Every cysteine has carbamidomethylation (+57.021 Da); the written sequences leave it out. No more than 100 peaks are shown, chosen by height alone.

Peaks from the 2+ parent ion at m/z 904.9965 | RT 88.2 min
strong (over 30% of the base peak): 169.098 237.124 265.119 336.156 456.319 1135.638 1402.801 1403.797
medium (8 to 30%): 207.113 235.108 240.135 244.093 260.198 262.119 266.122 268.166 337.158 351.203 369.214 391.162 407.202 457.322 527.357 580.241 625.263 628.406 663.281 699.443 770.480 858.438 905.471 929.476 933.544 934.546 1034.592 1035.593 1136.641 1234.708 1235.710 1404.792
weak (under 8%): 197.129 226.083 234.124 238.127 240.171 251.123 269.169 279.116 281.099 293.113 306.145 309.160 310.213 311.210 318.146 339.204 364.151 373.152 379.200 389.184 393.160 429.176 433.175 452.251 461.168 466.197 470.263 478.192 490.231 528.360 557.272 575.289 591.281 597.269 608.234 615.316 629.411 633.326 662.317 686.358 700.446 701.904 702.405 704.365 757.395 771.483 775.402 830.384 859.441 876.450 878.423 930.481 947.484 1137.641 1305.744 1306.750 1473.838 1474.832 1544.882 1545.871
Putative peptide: TYAAPAVTTYAATAPVLK (99%)
Elemental formula: C84H133N19O25
Mass error: +3.6 ppm
Share of listed intensity explained: 78%
Labelled peaks: 169.10 = int. AP, 197.13 = int. PV, 207.11 = int. YA-CO, 235.11 = int. YA, 237.12 = a(2)+, 238.13 = a(2)+ iso1, 240.14 = int. AAP, 260.20 = y(2)+, 265.12 = b(2)+, 266.12 = b(2)+ iso1, 268.17 = int. PAV, 269.17 = int. PAV iso1, 306.15 = int. YAA, 310.21 = int. PVL, 318.15 = b(3)-H2O+, 336.16 = b(3)+, 337.16 = b(3)+ iso1, 339.20 = int. APAV, 369.21 = int. PAVT, 389.18 = b(4)-H2O+, 456.32 = y(4)+, 457.32 = y(4)+ iso1, 470.26 = int. PAVTT, 527.36 = y(5)+, 528.36 = y(5)+ iso1, 557.27 = b(6)-H2O+, 575.29 = b(6)+, 628.41 = y(6)+, 629.41 = y(6)+ iso1, 633.33 = int. PAVTTY, 699.44 = y(7)+, 700.45 = y(7)+ iso1, 701.90 = y(14)++, 702.41 = y(14)++ iso1, 757.40 = b(8)-H2O+, 770.48 = y(8)+, 771.48 = y(8)+ iso1, 775.40 = b(8)+, 858.44 = b(9)-H2O+, 859.44 = b(9)-H2O+ iso1, 876.45 = b(9)+, 933.54 = y(9)+, 934.55 = y(9)+ iso1, 1034.59 = y(10)+, 1035.59 = y(10)+ iso1, 1135.64 = y(11)+, 1136.64 = y(11)+ iso1, 1137.64 = y(11)+ iso2, 1234.71 = y(12)+, 1235.71 = y(12)+ iso1, 1305.74 = y(13)+, 1306.75 = y(13)+ iso1, 1402.80 = y(14)+, 1403.80 = y(14)+ iso1, 1404.79 = y(14)+ iso2, 1473.84 = y(15)+, 1474.83 = y(15)+ iso1, 1544.88 = y(16)+

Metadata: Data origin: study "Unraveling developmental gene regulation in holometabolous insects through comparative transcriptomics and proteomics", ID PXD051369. The sample under study is from Bombyx mori. Recorded for this sample: material: whole animal; time: pupa, day 3 post-pupation; stage: pupa. Cleaved with trypsin. MS instrument: Orbitrap Exploris 480 | fragmentation: HCD.